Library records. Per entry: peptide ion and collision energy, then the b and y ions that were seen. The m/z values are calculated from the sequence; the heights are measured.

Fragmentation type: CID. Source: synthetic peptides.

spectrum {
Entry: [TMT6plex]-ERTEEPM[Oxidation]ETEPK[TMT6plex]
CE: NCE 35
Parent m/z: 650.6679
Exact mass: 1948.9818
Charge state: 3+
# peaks
359.213 | 7 (b1+)
373.206 | 14 (b4++)
376.276 | 7 (y1+)
437.727 | 50 (b5++)
473.328 | 100 (y2+)
538.778 | 7 (y7++)
559.771 | 7 (b7++)
602.371 | 14 (y3+)
624.292 | 29 (b8++)
674.816 | 7 (b9++)
703.419 | 21 (y4+)
739.338 | 64 (b10++)
832.461 | 7 (y5+)
874.447 | 14 (b5+)
1076.550 | 14 (y7+)
}

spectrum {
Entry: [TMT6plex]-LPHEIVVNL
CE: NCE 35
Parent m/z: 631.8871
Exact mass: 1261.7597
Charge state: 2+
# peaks
246.145 | 5 (y2+)
343.254 | 2 (b1+)
345.213 | 5 (y3+)
353.708 | 17 (b4++)
410.250 | 45 (b5++)
444.282 | 2 (y4+)
459.784 | 100 (b6++)
509.318 | 53 (b7++)
557.366 | 2 (y5+)
566.340 | 35 (b8++)
577.366 | 3 (b3+)
706.409 | 5 (b4+)
819.493 | 14 (b5+)
918.561 | 19 (b6+)
920.520 | 2 (y8+)
1017.629 | 12 (b7+)
}

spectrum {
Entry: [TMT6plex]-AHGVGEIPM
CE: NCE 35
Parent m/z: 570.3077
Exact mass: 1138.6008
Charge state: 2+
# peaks
247.111 | 49 (y2+)
360.195 | 3 (y3+)
390.714 | 24 (b6++)
438.266 | 5 (b2+)
447.256 | 41 (b7++)
495.288 | 7 (b3+)
546.259 | 1 (y5+)
594.356 | 3 (b4+)
780.420 | 9 (b6+)
893.504 | 100 (b7+)
}

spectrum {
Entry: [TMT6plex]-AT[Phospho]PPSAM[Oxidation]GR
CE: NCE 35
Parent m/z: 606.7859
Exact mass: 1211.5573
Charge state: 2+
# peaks
450.213 | 2 (y4+)
482.221 | 37 (b2+)
537.245 | 2 (y5+)
579.274 | 2 (b3+)
731.350 | 100 (y7+)
}

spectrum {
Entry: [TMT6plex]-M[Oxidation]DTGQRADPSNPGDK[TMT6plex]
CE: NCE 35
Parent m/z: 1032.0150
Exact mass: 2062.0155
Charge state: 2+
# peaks
376.276 | 23 (y1+)
377.206 | 5 (b1+)
492.233 | 7 (b2+)
645.377 | 19 (y4+)
652.809 | 5 (b10++)
707.368 | 2 (y11++)
759.420 | 5 (y5+)
786.867 | 28 (b13++)
844.381 | 28 (b14++)
934.461 | 12 (b6+)
943.505 | 100 (y7+)
1005.498 | 26 (b7+)
1120.525 | 65 (b8+)
1285.670 | 5 (y10+)
1418.653 | 12 (b11+)
1571.797 | 19 (y13+)
1572.727 | 7 (b13+)
1686.824 | 5 (y14+)
1687.754 | 16 (b14+)
}

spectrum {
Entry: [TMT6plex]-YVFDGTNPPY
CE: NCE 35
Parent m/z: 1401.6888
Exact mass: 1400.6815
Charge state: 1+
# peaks
492.302 | 5 (b2+)
639.370 | 5 (b3+)
754.397 | 51 (b4+)
811.419 | 5 (b5+)
912.466 | 14 (b6+)
1009.463 | 9 (y9+)
1026.509 | 100 (b7+)
1123.562 | 13 (b8+)
1220.615 | 2 (b9+)
}

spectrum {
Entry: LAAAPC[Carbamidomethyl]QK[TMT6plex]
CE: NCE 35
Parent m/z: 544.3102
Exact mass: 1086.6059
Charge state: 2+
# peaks
185.128 | 6 (b2+)
256.166 | 16 (b3+)
327.203 | 19 (b4+)
376.276 | 5 (y1+)
381.212 | 100 (y4++)
416.731 | 26 (y5++)
424.255 | 6 (b5+)
452.250 | 18 (y6++)
487.768 | 2 (y7++)
504.334 | 6 (y2+)
584.286 | 1 (b6+)
664.365 | 3 (y3+)
712.345 | 2 (b7+)
761.418 | 78 (y4+)
832.455 | 4 (y5+)
903.492 | 1 (y6+)
}

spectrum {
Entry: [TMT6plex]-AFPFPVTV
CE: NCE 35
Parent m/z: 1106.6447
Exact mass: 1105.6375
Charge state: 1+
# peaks
415.255 | 27 (y4+)
448.276 | 100 (b2+)
545.328 | 12 (b3+)
562.324 | 4 (y5+)
659.376 | 35 (y6+)
692.397 | 94 (b4+)
789.450 | 8 (b5+)
806.445 | 25 (y7+)
888.518 | 38 (b6+)
989.566 | 16 (b7+)
}

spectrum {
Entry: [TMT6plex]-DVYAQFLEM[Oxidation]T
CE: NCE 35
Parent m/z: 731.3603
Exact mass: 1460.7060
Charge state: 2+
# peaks
267.101 | 13 (y2+)
345.197 | 6 (b1+)
396.144 | 17 (y3+)
444.266 | 10 (b2+)
509.228 | 16 (y4+)
607.329 | 33 (b3+)
656.296 | 37 (y5+)
678.366 | 24 (b4+)
784.355 | 15 (y6+)
806.425 | 70 (b5+)
855.392 | 13 (y7+)
953.493 | 100 (b6+)
1018.455 | 9 (y8+)
1066.577 | 90 (b7+)
1117.523 | 4 (y9+)
1195.620 | 84 (b8+)
}

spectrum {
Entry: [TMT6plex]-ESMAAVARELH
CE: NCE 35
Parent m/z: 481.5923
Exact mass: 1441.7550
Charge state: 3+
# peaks
156.077 | 8 (y1+)
269.161 | 6 (y2+)
313.174 | 1 (y5++)
362.709 | 5 (y6++)
398.203 | 3 (y3+)
433.746 | 2 (y8++)
446.245 | 3 (b2+)
523.287 | 5 (b8++)
554.305 | 3 (y4+)
577.285 | 6 (b3+)
587.808 | 33 (b9++)
625.342 | 13 (y5+)
644.350 | 100 (b10++)
648.322 | 10 (b4+)
719.360 | 12 (b5+)
724.410 | 6 (y6+)
795.447 | 3 (y7+)
}

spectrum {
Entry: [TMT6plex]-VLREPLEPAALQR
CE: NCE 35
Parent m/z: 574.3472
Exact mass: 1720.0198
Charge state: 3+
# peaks
175.119 | 5 (y1+)
299.716 | 14 (b3++)
303.178 | 2 (y2+)
328.198 | 8 (y6++)
329.239 | 4 (b1+)
364.237 | 19 (b4++)
412.763 | 2 (b5++)
416.262 | 4 (y3+)
442.323 | 7 (b2+)
469.305 | 13 (b6++)
487.299 | 6 (y4+)
497.788 | 1 (y9++)
533.827 | 66 (b7++)
558.336 | 100 (y5+)
582.353 | 7 (b8++)
598.424 | 2 (b3+)
617.871 | 18 (b9++)
640.359 | 5 (y11++)
653.390 | 33 (b10++)
655.389 | 77 (y6+)
696.902 | 8 (y12++)
709.932 | 60 (b11++)
727.466 | 1 (b4+)
773.961 | 40 (b12++)
784.431 | 35 (y7+)
897.515 | 1 (y8+)
937.603 | 1 (b6+)
994.568 | 15 (y9+)
1066.646 | 6 (b7+)
1123.611 | 2 (y10+)
1305.773 | 1 (b10+)
1418.857 | 1 (b11+)
}

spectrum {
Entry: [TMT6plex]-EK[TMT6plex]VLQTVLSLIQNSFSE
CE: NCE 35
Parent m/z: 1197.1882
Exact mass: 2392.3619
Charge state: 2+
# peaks
359.213 | 3 (b1+)
382.161 | 1 (y3+)
469.193 | 3 (y4+)
583.236 | 6 (y5+)
685.445 | 68 (b8++)
711.294 | 25 (y6+)
716.471 | 14 (b2+)
728.961 | 42 (b9++)
785.503 | 39 (b10++)
815.539 | 32 (b3+)
824.378 | 25 (y7+)
842.045 | 81 (b11++)
906.074 | 85 (b12++)
928.623 | 30 (b4+)
937.463 | 6 (y8+)
963.095 | 87 (b13++)
1006.611 | 42 (b14++)
1018.085 | 3 (y16++)
1024.495 | 10 (y9+)
1056.682 | 55 (b5+)
1080.146 | 10 (b15++)
1123.662 | 62 (b16++)
1137.579 | 12 (y10+)
1157.729 | 25 (b6+)
1256.798 | 67 (b7+)
1337.695 | 1 (y12+)
1369.882 | 100 (b8+)
1456.914 | 39 (b9+)
1465.753 | 3 (y13+)
1569.998 | 22 (b10+)
1578.837 | 1 (y14+)
1683.082 | 77 (b11+)
1811.141 | 13 (b12+)
1925.184 | 3 (b13+)
}

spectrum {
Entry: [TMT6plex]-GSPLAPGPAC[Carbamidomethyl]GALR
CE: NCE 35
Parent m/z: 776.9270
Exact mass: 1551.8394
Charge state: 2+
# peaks
287.192 | 6 (b1+)
372.695 | 1 (y7++)
374.224 | 19 (b2+)
416.262 | 2 (y4+)
449.732 | 2 (y9++)
471.276 | 1 (b3+)
485.250 | 1 (y10++)
576.292 | 3 (y5+)
584.361 | 40 (b4+)
647.329 | 1 (y6+)
655.398 | 67 (b5+)
744.382 | 15 (y7+)
752.450 | 2 (b6+)
801.404 | 5 (y8+)
809.472 | 5 (b7+)
898.456 | 100 (y9+)
969.493 | 22 (y10+)
977.562 | 4 (b9+)
1082.578 | 4 (y11+)
1137.592 | 2 (b10+)
1179.630 | 39 (y12+)
1194.614 | 1 (b11+)
1265.651 | 3 (b12+)
1266.662 | 6 (y13+)
1378.735 | 6 (b13+)
}

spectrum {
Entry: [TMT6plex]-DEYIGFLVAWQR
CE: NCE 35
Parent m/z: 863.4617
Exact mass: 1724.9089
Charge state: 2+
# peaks
303.178 | 3 (y2+)
345.197 | 46 (b1+)
460.261 | 1 (y7++)
474.240 | 64 (b2+)
489.257 | 9 (y3+)
545.314 | 1 (y9++)
560.294 | 25 (y4+)
626.846 | 3 (y10++)
637.303 | 88 (b3+)
659.362 | 28 (y5+)
691.367 | 4 (y11++)
750.387 | 61 (b4+)
772.446 | 29 (y6+)
807.409 | 51 (b5+)
919.515 | 18 (y7+)
954.477 | 60 (b6+)
976.536 | 100 (y8+)
1067.561 | 56 (b7+)
1089.620 | 52 (y9+)
1166.630 | 51 (b8+)
1237.667 | 44 (b9+)
1252.684 | 56 (y10+)
1381.726 | 35 (y11+)
1423.746 | 8 (b10+)
1551.804 | 16 (b11+)
}